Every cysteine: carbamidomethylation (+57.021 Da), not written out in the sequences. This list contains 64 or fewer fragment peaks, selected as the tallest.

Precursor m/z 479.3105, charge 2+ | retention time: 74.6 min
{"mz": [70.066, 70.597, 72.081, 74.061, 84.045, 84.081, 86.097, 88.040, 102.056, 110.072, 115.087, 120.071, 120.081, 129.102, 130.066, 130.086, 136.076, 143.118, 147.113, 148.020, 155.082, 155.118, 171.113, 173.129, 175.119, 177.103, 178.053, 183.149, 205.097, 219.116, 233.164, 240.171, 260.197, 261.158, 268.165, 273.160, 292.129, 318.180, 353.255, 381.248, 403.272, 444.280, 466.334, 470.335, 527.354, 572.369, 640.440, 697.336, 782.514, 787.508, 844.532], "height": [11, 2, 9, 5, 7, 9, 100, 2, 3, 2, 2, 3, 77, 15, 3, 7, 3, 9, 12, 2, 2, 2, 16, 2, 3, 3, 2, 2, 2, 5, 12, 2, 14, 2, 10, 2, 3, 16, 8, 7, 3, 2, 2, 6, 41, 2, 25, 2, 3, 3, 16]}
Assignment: LGFLGPIIK
Est. probability: 0.99
Mods: none
Monoisotopic mass: 956.6059 Da
Precursor error: +0.6 ppm
Share of listed intensity explained: 83%
Backbone bonds with an ion: 7 of 8
Protein match: Ceruloplasmin (CP, P00450)
Taxon: Homo sapiens
Residues the ladder does not order: P6-I7
Fragment ions:
P immonium: 70.07
K-NH3 immonium: 84.08
L/I immonium: 86.10
F immonium: 120.08
y1-H2O: 129.10
y1-NH3: 130.09
a2: 143.12
y1: 147.11
int GP: 155.08
b2: 171.11
int GF-CO: 177.10
int GF: 205.10
int FL-CO: 233.16
y2: 260.20
int FL: 261.16
int LGP: 268.17
b3: 318.18
int LGPI: 381.25
y4: 470.34
y5: 527.35
y6: 640.44
y7: 787.51
y8: 844.53

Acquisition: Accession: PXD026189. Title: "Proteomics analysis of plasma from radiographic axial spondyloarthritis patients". The sample is from Homo sapiens. Experimental condition: material: depleted plasma; treatment: adalimumab; clinical group: axial spondyloarthritis, non-responder. The digestion used trypsin. Instrument = Q Exactive HF.